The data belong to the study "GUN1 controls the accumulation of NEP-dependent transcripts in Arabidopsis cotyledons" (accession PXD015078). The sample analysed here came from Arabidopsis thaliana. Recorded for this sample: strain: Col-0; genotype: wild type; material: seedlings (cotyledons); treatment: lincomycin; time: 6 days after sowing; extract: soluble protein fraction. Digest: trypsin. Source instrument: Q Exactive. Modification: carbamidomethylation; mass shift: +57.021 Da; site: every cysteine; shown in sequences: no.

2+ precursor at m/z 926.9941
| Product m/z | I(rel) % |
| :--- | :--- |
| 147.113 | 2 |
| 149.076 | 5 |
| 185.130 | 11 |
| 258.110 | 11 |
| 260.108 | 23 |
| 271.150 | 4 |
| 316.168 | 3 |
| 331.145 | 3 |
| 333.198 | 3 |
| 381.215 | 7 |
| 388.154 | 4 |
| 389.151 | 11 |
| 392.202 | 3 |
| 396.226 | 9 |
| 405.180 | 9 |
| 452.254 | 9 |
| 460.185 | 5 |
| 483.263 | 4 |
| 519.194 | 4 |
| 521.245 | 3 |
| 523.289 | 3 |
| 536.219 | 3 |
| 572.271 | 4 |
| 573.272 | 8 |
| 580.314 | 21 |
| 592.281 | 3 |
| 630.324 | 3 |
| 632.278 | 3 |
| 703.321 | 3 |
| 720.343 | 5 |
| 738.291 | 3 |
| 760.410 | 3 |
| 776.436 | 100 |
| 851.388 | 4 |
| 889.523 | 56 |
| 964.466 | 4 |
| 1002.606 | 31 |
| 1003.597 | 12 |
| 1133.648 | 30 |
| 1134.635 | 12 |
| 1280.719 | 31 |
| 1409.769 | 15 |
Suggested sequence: LAMQEFMILPVGAASFK 99%
Modifications: none
Elemental formula: C86H137N19O22S2
Precursor error: +5.9 ppm
Intensity explained: 87%
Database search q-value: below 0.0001
Observed mass: 1851.974 Da
Order not shown by the fragments: L1-A2, P10-V11, S15-F16
Matched peaks:
  147.113 y_1
  185.130 b_2
  258.110 internal QE
  260.108 internal MQ
  316.168 b_3
  331.145 internal AMQ
  381.215 y_3
  389.151 internal MQE
  392.202 internal FMI
  396.226 internal PVGAA
  405.180 internal QEF
  452.254 y_4
  483.263 internal PVGAAS
  521.245 internal EFMI
  523.289 y_5
  536.219 internal MQEF
  573.272 b_5
  580.314 y_6
  703.321 b_6-NH3
  720.343 b_6
  760.410 y_14-H2O^2+
  776.436 y_8
  851.388 b_7
  889.523 y_9
  964.466 b_8
  1002.606 y_10
  1133.648 y_11
  1280.719 y_12
  1409.769 y_13